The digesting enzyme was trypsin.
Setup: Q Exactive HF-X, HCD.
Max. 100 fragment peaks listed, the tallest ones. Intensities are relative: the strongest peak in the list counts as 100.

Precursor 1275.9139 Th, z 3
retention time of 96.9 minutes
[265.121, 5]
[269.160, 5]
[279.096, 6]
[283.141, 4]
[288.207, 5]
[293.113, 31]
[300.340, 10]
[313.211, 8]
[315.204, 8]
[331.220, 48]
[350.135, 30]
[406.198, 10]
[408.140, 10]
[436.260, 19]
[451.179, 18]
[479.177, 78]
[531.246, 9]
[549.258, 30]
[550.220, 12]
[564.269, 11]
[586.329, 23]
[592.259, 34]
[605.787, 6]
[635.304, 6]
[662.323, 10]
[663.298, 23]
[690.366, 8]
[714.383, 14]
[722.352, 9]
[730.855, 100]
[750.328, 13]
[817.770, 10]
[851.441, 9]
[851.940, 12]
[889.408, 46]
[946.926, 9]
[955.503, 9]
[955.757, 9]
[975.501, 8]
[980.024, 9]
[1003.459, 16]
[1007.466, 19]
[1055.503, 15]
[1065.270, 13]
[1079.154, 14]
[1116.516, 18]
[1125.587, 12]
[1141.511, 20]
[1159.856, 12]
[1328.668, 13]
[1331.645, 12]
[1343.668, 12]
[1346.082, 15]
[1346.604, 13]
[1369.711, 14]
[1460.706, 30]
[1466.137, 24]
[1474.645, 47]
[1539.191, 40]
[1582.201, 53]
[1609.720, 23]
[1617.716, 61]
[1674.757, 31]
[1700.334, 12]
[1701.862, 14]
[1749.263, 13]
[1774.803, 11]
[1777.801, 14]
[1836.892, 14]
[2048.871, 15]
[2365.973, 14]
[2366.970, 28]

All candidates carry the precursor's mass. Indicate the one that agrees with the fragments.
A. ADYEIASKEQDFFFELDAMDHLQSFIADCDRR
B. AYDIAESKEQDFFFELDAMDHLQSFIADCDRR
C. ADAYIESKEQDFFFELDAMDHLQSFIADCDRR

Option A: ADYEIASKEQDFFFELDAMDHLQSFIADCDRR.

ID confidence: 0.99
Peak labels:
279.096	DY internal
293.113	YE internal
313.211	y2-H2O
331.220	y2
350.135	b3
406.198	YEI internal
408.140	DYE internal
451.179	a4
479.177	b4
531.246	y4-H2O
549.258	y4
564.269	a5
592.259	b5
605.787	y10^2+
635.304	a6
662.323	y11^2+
663.298	b6
722.352	y12-NH3^2+
730.855	y12^2+
750.328	b7
889.408	y15^2+
946.926	y16^2+
1003.459	y17^2+
1007.466	b9
1141.511	y19^2+
1346.082	y22^2+
1460.706	y12
1466.137	y24-NH3^2+
1474.645	y24^2+
1582.201	y26^2+
1617.716	y27^2+
1674.757	b14-NH3
1777.801	y15
2365.973	b20
2366.970	b20 iso1